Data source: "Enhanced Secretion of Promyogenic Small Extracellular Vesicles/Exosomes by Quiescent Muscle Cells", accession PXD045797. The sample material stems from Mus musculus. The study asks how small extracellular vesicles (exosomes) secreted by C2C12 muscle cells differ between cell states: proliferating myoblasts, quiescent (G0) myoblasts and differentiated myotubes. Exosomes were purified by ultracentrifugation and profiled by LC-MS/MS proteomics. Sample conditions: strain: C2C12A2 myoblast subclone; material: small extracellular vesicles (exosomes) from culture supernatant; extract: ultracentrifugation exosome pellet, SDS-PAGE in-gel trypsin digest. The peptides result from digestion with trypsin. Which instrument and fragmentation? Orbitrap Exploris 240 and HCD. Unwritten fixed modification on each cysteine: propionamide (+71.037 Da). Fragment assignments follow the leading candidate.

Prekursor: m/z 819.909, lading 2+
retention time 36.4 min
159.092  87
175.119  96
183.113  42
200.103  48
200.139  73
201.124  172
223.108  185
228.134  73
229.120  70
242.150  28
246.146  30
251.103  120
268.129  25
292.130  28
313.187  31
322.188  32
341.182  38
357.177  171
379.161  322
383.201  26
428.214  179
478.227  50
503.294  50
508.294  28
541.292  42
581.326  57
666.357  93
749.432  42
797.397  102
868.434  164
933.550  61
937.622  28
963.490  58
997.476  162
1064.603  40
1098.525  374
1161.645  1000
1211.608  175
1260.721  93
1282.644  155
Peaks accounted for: y9+ at 1098.525, b4+ at 428.214, y10+ at 1211.608, a2+ at 201.124, b3+ at 357.177, y7+ at 868.434, y8+ at 997.476, y11+ at 1282.644, y6+ at 797.397, y1+ at 175.119, y5+ at 666.357, internal NL-CO at 200.139, internal NL at 228.134, b2+ at 229.120, y4+ at 503.294, internal QA at 200.103, b5+ at 541.292, internal LQA at 313.187, internal LQ at 242.150
Putative peptide: DLQALTEAMYTNLR - 99%
Modifications: none
Matched intensity: 49%
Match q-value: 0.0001
Precursor neutral mass: 1637.803 Da
Order not shown by the fragments: D1-L2, T11-L13
Probably co-isolated: SYQVPMLAQLSVFR [z=2] - b2+ at 251.103, y2+ at 322.188, b3+ at 379.161, b4+ at 478.227, y6+ at 749.432, y8+ at 933.550, y10+ at 1161.645, y11+ at 1260.721